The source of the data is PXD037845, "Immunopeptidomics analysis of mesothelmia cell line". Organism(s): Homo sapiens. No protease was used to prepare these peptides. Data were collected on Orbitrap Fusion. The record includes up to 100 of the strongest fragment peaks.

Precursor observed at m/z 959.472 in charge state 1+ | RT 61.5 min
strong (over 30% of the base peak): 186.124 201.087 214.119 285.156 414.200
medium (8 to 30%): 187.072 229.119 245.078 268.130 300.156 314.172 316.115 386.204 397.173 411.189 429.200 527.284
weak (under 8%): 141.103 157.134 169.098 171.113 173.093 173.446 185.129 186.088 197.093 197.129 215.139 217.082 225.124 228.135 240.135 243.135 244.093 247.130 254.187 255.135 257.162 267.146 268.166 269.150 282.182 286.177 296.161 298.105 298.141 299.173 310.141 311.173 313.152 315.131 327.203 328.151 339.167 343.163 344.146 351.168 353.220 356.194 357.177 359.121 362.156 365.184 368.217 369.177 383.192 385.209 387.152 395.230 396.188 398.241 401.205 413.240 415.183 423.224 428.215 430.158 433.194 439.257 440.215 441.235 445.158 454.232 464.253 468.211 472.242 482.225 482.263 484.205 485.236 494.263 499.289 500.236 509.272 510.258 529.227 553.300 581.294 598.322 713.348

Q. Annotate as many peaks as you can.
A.
  247.130 y2 +EV
  362.156 y3 +D
  433.194 y4 +A
  214.119 b2 +NV
  285.156 b3 +A
  414.200 b4 +E
  527.284 b5 +I
  598.322 b6 +A
  713.348 b7 +D
  229.119 y2-H2O
  344.146 y3-H2O
  415.183 y4-H2O
  396.188 b4-H2O
  397.173 b4-NH3
  509.272 b5-H2O
  510.258 b5-NH3
  581.294 b6-NH3
  186.124 a2
  257.162 a3
  386.204 a4
  499.289 a5
  157.134 int IA-CO
  171.113 int VA
  173.093 int AE-CO
  185.129 int IA
  187.072 int AD
  201.087 int AE
  215.139 int EI-CO
  217.082 int DE-CO
  225.124 int EI-H2O
  243.135 int EI
  245.078 int DE
  296.161 int AEI-H2O
  298.105 int ADE-H2O
  300.156 int VAE
  314.172 int AEI
  316.115 int ADE
  385.209 int AEIA
  413.240 int VAEI
  429.200 int EIAD

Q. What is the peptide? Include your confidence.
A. NVAEIADEV
Match probability: 0.99
Next best: none

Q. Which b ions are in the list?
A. b2, b3, b4, b5, b6 and b7.

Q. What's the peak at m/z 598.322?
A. The ion b6 gives the peak at m/z 598.322; it corresponds to the first 6 residues (NVAEIA), charge 1+.

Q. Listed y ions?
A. y2, y3 and y4.